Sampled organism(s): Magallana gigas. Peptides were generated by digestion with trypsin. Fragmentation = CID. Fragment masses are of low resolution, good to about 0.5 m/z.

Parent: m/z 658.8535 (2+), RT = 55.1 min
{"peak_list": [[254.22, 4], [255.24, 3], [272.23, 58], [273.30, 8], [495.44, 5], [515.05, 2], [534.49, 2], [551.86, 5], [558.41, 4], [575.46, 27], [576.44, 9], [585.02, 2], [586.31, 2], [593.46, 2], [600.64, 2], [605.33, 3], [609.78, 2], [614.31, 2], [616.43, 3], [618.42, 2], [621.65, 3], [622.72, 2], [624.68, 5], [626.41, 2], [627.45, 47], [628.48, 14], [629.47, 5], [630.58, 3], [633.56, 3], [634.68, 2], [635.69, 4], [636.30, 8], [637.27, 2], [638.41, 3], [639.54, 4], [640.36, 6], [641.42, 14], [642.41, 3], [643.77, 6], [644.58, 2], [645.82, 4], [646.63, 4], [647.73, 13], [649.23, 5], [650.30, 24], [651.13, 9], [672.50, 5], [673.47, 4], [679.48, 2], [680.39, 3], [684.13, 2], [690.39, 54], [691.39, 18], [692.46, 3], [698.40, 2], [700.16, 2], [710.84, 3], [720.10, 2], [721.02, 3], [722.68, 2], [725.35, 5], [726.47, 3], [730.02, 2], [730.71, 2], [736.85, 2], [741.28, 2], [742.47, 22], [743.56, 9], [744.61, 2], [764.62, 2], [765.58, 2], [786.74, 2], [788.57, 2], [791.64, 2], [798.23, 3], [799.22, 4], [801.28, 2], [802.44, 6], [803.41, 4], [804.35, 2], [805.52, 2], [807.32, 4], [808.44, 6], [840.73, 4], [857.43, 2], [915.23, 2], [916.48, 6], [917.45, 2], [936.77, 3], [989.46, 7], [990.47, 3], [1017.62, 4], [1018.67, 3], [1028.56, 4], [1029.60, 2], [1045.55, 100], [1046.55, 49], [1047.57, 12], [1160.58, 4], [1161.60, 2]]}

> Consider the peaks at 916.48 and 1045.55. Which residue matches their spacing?
The spacing comes out at 129.07. That corresponds to glutamate (E), residue mass 129.04.

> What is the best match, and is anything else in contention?
RGFVDDIIEPR [0.99]

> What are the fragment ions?
b9 1045.55, y2 272.23, b6 690.39, b9 isotope 1046.55, y5 627.45, b5 575.46, y6 742.47, b6 isotope 691.39, y5 isotope 628.48, b5 isotope 576.44, y6 isotope 743.56, b8 916.48, b9-17 1028.56, b5-17 558.41, y10 1160.58, a9 1017.62, y2-18 254.22, y7 857.43, b8 isotope 917.45, b9-17 isotope 1029.60, y10 isotope 1161.60

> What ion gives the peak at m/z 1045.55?
m/z 1045.55: b9, the first 9 residues (RGFVDDIIE), charge 1+.

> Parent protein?
Propionyl-CoA carboxylase beta chain, mitochondrial (CGI_10018049, K1RNB5), residues 504 to 514; the same sequence is also encoded elsewhere (other genes: 1).

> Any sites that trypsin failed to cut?
Missed cleavages: 1; C-terminal to R1.

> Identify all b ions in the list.
b5, b6, b8 and b9.